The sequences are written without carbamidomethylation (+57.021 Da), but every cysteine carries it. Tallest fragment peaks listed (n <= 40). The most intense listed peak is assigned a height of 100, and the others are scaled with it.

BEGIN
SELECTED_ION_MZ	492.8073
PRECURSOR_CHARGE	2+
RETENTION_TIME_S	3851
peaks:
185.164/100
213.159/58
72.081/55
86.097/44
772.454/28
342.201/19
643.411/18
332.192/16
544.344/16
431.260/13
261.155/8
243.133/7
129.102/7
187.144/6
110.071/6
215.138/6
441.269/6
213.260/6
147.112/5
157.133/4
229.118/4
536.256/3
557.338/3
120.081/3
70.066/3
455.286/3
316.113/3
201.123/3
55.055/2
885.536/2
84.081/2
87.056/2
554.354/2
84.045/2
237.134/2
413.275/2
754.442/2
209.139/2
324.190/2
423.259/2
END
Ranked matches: {"VLEVLVANK": 0.99}
Monoisotopic mass: 983.6015 Da
Matched intensity: 91%
Protein match: Hsp60-like protein (CNAG_03891, J9VJ21)
Position in protein: 153-161
Species: Cryptococcus neoformans
Observed mass: 983.600 Da
Fragment annotation:
147.11: y1
261.16: y2
332.19: y3
431.26: y4
544.34: y5
643.41: y6
772.45: y7
885.54: y8
213.16: b2
342.20: b3
441.27: b4
554.35: b5
129.10: y1-H2O
754.44: y7-H2O
324.19: b3-H2O
423.26: b4-H2O
185.16: a2
413.28: a4
201.12: internal-EV-CO
215.14: internal-LE-CO
229.12: internal-EV
243.13: internal-LE
455.29: internal-LEVL
72.08: imm V
84.05: imm E-H2O
84.08: imm K-NH3
86.10: imm L/I
87.06: imm N

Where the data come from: The sample was sourced from Cryptococcus neoformans VNI. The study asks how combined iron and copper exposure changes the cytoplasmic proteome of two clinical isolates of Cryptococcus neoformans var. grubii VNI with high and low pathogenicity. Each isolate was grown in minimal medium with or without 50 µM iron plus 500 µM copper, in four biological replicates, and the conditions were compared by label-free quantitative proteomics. Recorded for this sample: strain: clinical isolate 2807 (VNI); material: cytoplasmic protein extract of yeast cells; medium: minimal medium. The enzyme used for digestion was trypsin. Acquired on Q Exactive HF.